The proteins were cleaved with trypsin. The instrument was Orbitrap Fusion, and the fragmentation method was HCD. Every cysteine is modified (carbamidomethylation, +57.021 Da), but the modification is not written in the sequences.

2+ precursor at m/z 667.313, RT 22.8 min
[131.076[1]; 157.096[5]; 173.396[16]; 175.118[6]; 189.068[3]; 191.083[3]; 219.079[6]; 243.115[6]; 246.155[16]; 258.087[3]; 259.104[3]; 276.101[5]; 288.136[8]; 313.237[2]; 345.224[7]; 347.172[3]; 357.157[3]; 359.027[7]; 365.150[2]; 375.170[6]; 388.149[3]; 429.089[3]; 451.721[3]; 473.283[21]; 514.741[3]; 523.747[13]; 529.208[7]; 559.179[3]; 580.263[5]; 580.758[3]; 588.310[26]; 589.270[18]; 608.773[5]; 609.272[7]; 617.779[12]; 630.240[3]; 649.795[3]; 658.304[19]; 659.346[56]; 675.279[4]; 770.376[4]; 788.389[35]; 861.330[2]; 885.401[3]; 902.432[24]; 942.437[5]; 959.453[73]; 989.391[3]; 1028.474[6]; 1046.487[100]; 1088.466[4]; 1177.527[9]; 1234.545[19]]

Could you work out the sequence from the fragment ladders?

From precursor m/z 667.313 and charge 2+, the neutral mass comes to 1332.611 Da.

The y-ion series, read from the C-terminus, with a start of 19.018 (water plus a proton):
y1 175.118: +156.100 = R
y2 246.155: +71.037 = A
y3 345.224: +99.069 = V
y4 473.283: +128.059 = Q
y5 588.310: +115.027 = D
y6 659.346: +71.036 = A
y7 788.389: +129.043 = E
y8 902.432: +114.043 = N
y9 959.453: +57.021 = G
y10 1046.487: +87.034 = S
y11 1177.527: +131.040 = M
y12 1234.545: +57.018 = G
Subtracting the last y ion from MH+: 99.07 = V

b ladder, read from the N-terminal end, beginning with a proton (1.007):
b 157.096: +156.089 = perhaps R, or G + V (order unknown)
b 288.136: +131.040 = M
b 375.170: +87.034 = S
b 675.279: +300.109 = perhaps H + Y, or N + W (order unknown)
b 989.391: +314.112 = an open gap
b 1088.466: +99.075 = V
End of the b ladder to MH+ - H2O: 227.14 = perhaps A + R, or L/I + N, or Q + V (order unknown)

The peptide in the match is VGMSGNEADQVAR, at 1332.609 Da by calculation.

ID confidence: confident
Explained peaks: 157.096 is b2, 175.118 is y1, 189.068 is int(GM), 191.083 is int(MS-CO), 219.079 is int(MS), 246.155 is y2, 259.104 is int(SGN), 276.101 is int(GMS), 288.136 is b3, 345.224 is y3, 347.172 is a4, 357.157 is b4-H2O, 375.170 is b4, 388.149 is int(SGNE), 451.721 is y8(2+), 473.283 is y4, 514.741 is y10-H2O(2+), 523.747 is y10(2+), 529.208 is b6-NH3, 580.263 is y11-H2O(2+), 580.758 is y11-NH3(2+), 588.310 is y5, 589.270 is y11(2+), 608.773 is y12-H2O(2+), 609.272 is y12-H2O(2+) M+1, 617.779 is y12(2+), 658.304 is precursor-H2O(2+), 659.346 is y6, 675.279 is b7, 770.376 is y7-H2O, 788.389 is y7, 885.401 is y8-NH3, 902.432 is y8, 959.453 is y9, 989.391 is b10, 1028.474 is y10-H2O, 1046.487 is y10, 1088.466 is b11, 1177.527 is y11, 1234.545 is y12